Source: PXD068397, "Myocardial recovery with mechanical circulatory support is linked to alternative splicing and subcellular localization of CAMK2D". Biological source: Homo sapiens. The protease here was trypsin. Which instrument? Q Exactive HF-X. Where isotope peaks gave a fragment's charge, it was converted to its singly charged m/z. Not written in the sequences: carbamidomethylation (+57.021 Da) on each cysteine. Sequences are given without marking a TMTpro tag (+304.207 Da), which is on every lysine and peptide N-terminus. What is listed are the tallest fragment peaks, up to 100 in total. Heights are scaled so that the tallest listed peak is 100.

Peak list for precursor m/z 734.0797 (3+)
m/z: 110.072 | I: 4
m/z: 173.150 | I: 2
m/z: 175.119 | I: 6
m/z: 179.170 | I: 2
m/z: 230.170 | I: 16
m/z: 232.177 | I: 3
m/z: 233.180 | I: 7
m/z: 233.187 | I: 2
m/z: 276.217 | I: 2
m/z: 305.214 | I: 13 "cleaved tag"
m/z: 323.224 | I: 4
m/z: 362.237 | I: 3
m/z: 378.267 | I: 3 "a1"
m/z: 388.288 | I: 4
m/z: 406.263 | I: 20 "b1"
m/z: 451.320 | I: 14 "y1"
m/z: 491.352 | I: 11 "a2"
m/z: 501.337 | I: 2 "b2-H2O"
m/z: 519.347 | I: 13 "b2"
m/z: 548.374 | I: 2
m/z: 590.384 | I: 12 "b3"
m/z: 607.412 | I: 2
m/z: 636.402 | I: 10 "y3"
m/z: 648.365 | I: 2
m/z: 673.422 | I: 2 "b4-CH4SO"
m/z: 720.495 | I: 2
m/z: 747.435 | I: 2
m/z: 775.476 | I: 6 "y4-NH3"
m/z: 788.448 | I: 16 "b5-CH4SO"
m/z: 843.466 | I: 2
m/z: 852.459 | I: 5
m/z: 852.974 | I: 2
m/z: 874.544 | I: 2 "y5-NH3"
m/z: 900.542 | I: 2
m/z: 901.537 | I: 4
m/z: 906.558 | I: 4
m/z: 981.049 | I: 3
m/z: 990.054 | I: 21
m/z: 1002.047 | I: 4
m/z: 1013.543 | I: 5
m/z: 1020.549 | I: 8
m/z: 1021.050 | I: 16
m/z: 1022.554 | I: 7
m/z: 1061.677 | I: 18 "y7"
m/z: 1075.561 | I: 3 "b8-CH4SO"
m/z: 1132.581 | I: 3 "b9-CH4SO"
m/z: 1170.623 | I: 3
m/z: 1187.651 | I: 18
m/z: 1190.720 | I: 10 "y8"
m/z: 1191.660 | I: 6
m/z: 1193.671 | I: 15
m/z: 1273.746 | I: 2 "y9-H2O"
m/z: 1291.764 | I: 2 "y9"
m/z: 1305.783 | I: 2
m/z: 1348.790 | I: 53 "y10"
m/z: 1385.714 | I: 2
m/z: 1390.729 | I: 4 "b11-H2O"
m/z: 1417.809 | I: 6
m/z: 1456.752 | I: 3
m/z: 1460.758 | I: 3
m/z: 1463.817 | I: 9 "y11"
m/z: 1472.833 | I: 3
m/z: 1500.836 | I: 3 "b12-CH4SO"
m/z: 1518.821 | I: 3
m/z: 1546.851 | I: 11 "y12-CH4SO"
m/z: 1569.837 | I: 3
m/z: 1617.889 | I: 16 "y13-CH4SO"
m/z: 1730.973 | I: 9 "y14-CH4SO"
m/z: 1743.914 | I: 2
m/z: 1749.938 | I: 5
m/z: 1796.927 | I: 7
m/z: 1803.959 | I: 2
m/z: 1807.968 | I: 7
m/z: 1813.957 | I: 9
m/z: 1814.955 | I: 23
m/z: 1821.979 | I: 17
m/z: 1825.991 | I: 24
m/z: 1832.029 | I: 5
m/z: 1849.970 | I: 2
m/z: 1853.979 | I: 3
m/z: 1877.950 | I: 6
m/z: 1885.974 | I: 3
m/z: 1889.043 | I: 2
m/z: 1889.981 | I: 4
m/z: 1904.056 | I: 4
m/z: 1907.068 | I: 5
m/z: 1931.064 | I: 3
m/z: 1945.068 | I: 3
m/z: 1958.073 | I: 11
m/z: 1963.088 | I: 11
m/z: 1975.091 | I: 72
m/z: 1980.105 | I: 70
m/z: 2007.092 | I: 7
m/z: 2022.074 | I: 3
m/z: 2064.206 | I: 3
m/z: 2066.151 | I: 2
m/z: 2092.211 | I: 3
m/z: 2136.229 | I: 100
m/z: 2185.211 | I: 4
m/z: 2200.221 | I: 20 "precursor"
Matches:
1. TIAM(ox)DGTEGLVRGQK | 0.99
PTMs: oxidation on M4; Formula: C81[13C]14H164N22[15N]4O30S; Calculated mass: 2199.2178 Da; Cleavages seen: 10 of 14; Source protein: ATP synthase F(1) complex subunit beta, mitochondrial (ATP5F1B, P06576); Protein positions: 110-124; Taxon: Homo sapiens; Observed mass: 2199.217 Da